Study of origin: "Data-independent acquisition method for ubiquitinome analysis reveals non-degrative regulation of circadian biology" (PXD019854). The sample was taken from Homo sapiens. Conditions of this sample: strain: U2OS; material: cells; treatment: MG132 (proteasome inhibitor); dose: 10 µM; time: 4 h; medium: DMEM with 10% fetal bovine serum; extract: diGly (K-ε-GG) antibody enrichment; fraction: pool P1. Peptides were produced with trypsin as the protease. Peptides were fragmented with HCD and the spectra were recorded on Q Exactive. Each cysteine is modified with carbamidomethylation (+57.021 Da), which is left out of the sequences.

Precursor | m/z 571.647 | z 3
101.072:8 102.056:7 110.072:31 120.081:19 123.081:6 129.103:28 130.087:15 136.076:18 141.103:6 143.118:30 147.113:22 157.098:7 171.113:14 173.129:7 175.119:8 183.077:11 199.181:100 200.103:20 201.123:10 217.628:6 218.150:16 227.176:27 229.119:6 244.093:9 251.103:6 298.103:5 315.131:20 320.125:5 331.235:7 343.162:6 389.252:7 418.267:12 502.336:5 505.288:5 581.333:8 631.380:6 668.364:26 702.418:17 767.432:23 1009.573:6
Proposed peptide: LIAQDYK(gg)VSYSLAK (near certain)
Chemical formula: C78H125N19O24; Calculated monoisotopic mass: 1711.9145 Da; Matched intensity: 65%; Source protein: Golgi apparatus protein 1 (GLG1, Q92896); Position in protein: 361-374; Measured neutral mass: 1711.919 Da
Assigned peaks: {"101.07": "immonium Q", "129.10": "y1-H2O", "130.09": "y1-NH3", "136.08": "immonium Y", "147.11": "y1", "199.18": "a2", "200.10": "internal-AQ", "201.12": "y2-NH3", "218.15": "y2", "227.18": "b2", "244.09": "internal-QD", "251.10": "internal-SY", "315.13": "internal-AQD", "331.24": "y3", "418.27": "y4", "505.29": "y8²⁺", "581.33": "y5", "668.36": "y6", "767.43": "y7", "1009.57": "y8"}